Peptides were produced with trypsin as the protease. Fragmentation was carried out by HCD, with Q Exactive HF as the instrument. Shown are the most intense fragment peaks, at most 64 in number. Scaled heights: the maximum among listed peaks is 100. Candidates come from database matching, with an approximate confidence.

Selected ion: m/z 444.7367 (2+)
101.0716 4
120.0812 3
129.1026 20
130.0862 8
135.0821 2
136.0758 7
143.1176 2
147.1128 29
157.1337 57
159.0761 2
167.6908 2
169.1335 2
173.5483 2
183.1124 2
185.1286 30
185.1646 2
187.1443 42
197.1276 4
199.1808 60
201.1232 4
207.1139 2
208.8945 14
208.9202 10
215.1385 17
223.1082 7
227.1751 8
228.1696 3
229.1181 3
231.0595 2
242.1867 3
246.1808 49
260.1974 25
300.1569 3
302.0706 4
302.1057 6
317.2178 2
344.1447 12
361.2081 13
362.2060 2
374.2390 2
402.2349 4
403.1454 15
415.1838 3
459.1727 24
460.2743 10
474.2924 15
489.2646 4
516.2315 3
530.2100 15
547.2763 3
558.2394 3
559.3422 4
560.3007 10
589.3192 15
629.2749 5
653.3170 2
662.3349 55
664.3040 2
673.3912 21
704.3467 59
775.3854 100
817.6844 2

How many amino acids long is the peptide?
The peptide is 8 residues long.

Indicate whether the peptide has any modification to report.
No.

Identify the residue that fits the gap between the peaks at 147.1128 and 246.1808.
Gap: 99.0680 | Match: valine (V) | Residue mass: 99.0684

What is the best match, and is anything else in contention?
1. IADDLDVK, 0.99

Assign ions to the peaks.
y1-H2O = 129.1026, y1-NH3 = 130.0862, y1 = 147.1128, a2 = 157.1337, b2 = 185.1286, int. DL-CO = 201.1232, y2-H2O = 228.1696, int. DL = 229.1181, int. DD = 231.0595, y2 = 246.1808, b3 = 300.1569, int. DDL = 344.1447, y3 = 361.2081, b4 = 415.1838, int. DDLD = 459.1727, y4 = 474.2924, y5 = 589.3192, y6 = 704.3467, y7 = 775.3854

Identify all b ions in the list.
b2, b3 and b4.

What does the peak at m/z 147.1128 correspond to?
m/z: 147.1128 | Ion: y1 | Description: the last residue (K), charge 1+

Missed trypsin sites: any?
It has none.

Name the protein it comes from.
Glutamate ABC transporter substrate-binding protein (BSQ49_12320, A0A3Q8CYI4, Liquorilactobacillus hordei), residues 78 to 85.